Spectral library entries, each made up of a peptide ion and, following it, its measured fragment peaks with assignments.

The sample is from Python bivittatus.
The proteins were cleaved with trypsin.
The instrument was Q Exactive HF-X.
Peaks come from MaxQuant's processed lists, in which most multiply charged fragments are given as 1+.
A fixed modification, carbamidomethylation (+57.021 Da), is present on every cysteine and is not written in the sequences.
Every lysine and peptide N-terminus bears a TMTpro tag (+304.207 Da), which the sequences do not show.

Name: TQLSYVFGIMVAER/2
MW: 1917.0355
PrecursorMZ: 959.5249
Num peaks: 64
110.072 6
120.081 5 immonium F
136.076 4 immonium Y
158.093 3 y1-NH3
175.119 19 y1
230.077 4
230.170 11
232.177 2
233.180 3
288.203 8
305.214 8 cleaved tag
323.225 6
343.161 4
378.267 3 a1
388.288 2
406.262 8 b1
418.299 4
440.248 3
451.320 12
498.787 3
516.311 2 b2-H2O
534.321 7 b2
580.363 3
600.833 2
605.307 3 y5
647.404 6 b3
661.458 4
734.437 5 b4
756.453 2
758.419 4
775.413 5 y7
808.493 5
879.492 3 b5-H2O
897.500 7 b5
922.483 6 y8
932.480 9
996.568 7 b6
1021.551 5 y9
1045.565 12
1143.639 2 b7
1184.608 6 y10
1200.657 4 b8
1201.690 15
1271.646 14 y11
1313.748 5 b9
1315.777 4
1384.731 9 y12
1495.763 3 y13-NH3
1512.787 9 y13
1613.839 4
1624.982 9
1685.870 2
1688.882 7
1739.882 5
1743.910 5
1745.902 5
1756.905 32
1761.921 99
1790.923 5
1836.035 4
1854.052 40
1900.027 7
1918.043 100 precursor
2721.324 2
Est. probability: 99%

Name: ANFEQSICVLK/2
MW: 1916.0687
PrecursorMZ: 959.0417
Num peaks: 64
110.072 19
120.081 6 immonium F
136.076 5
175.119 5
179.170 4
230.170 28
232.177 6
233.180 15
288.203 4
305.214 26 cleaved tag
321.214 3
323.225 20
348.256 5 a1
376.252 21 b1
388.288 9
404.283 4
418.299 4
433.273 4
451.320 64 y1
490.295 14 b2
538.353 4
564.404 26 y2
609.368 5 a3
637.362 12 b3
663.473 12 y3
676.391 4
692.714 4
738.411 5 a4
761.485 17
766.406 19 b4
823.504 28 y4
846.517 5
866.468 4 a5
894.463 19 b5
931.603 10
936.590 10 y5
945.535 5
951.029 8
963.484 8 b6-H2O
981.496 9 b6
982.501 13
1024.622 13
1058.616 5
1066.583 5 a7
1076.571 11 b7-H2O
1094.579 17 b7
1134.657 4 y7-NH3
1151.677 8 y7
1157.682 6
1163.601 5
1226.611 4 a8
1254.612 17 b8
1262.672 5
1281.722 6
1353.680 20 b9
1467.763 12
1542.844 5
1688.913 5
1739.905 5
1744.933 12
1756.939 32
1761.958 63
1918.076 100
2720.309 7
Est. probability: 99%

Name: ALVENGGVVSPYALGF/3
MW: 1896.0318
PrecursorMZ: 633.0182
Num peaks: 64
120.081 55 immonium F
136.076 24 immonium Y
144.102 7
157.097 5 internal GV
157.134 6 internal AL-CO
166.086 64 y1
171.113 7 internal LG
172.072 9 internal NG
177.102 22
185.092 6 internal SP
185.128 7 internal AL
187.108 6 internal VS
223.108 44 y2
226.082 6 internal EN-H2O
229.093 7 internal NGG
230.170 5
233.128 29 internal PY-CO
235.108 3 internal YA
244.093 6 internal EN
261.123 35 internal PY
278.150 5
295.103 5
300.462 3
305.214 6 cleaved tag
320.161 4
330.145 3 internal SPY-H2O
332.161 48 internal PYA
336.191 5 y3
340.126 3
341.109 3
348.156 13 internal SPY
359.227 4
376.252 30 b1
417.250 4
419.193 15 internal SPYA
451.320 13
461.305 3
461.341 4 a2
489.336 75 b2
518.261 3
522.358 5
532.276 5
560.410 4 a3
580.886 3
588.404 90 b3
598.842 3
660.424 6
717.447 50 b4
759.493 5
831.489 20 b5
888.510 50 b6
927.521 21 b7-H2O
928.504 24 b7-NH3
945.532 100 b7
998.591 7
1016.606 9 a8
1026.587 5 b8-H2O
1027.571 9 b8-NH3
1044.600 46 b8
1126.647 6 b9-NH3
1143.668 23 b9
1194.675 5
1212.687 10 b10-H2O
1230.699 15 b10
Est. probability: 99%

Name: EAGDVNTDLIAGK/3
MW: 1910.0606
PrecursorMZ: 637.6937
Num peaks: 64
110.072 16
120.081 4
136.076 4
157.133 2 internal IA-CO
175.119 4
185.128 2 internal IA
198.087 13 internal NT-H2O
199.071 3 internal TD-H2O
199.181 4 internal LI-CO
201.123 3
214.119 7 internal VN
216.098 12 internal NT
217.082 4 internal TD
221.640 2
227.175 2 internal LI
230.170 14
233.180 5
297.155 2
305.214 12 cleaved tag
313.114 9 internal NTD-H2O
314.098 5
323.225 7
331.125 8 internal NTD
339.175 3
388.288 5
390.303 3
418.298 8
434.257 15 b1
442.273 5
451.320 28 y1
505.294 10 b2
508.341 71 y2
513.310 15
535.757 2
538.352 6
544.762 10
562.316 8 b3
565.365 3
579.379 81 y3
598.400 5
621.425 2
626.394 15
659.331 3 b4-H2O
676.337 2
677.343 100 b4
692.463 19 y4
696.407 3
739.480 5
748.416 7 a5
776.411 75 b5
857.489 4
890.454 19 b6
945.495 2
973.490 19 b7-H2O
991.501 14 b7
1058.529 3
1071.493 3
1088.506 5
1089.502 11 b8-NH3
1106.528 52 b8
1119.657 17
1219.613 8 b9
1274.777 16
1309.663 4
Est. probability: 99%

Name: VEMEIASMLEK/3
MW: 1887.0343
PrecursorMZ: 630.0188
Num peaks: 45
136.076 1
143.082 2
159.076 1 internal AS
191.085 2 internal SM-CO
215.139 2 internal EI-CO
217.137 3 internal ML-CO
219.080 3 internal SM
230.170 4
243.134 2 internal EI
245.132 1 internal ML
254.150 7 internal IAS-H2O
261.090 3 internal EM
272.106 1
272.160 1 internal IAS
305.214 4 cleaved tag
348.256 2
376.288 1 a1
388.289 2
404.283 7 b1
451.320 32 y1
489.268 2
514.356 4
533.326 14 b2
542.351 4
562.352 8 y2-H2O
580.363 41 y2
664.366 17 b3
693.447 22 y3
751.467 3
765.413 5 a4
775.397 2 b4-H2O
793.408 100 b4
824.486 5 y4
864.552 2
878.497 2 a5
906.492 24 b5
911.519 3 y5
912.520 3
977.529 7 b6
983.559 1
1046.551 25 b7-H2O
1064.562 9 b7
1075.696 3
1101.592 2
1177.591 2 b8-H2O
Est. probability: 99%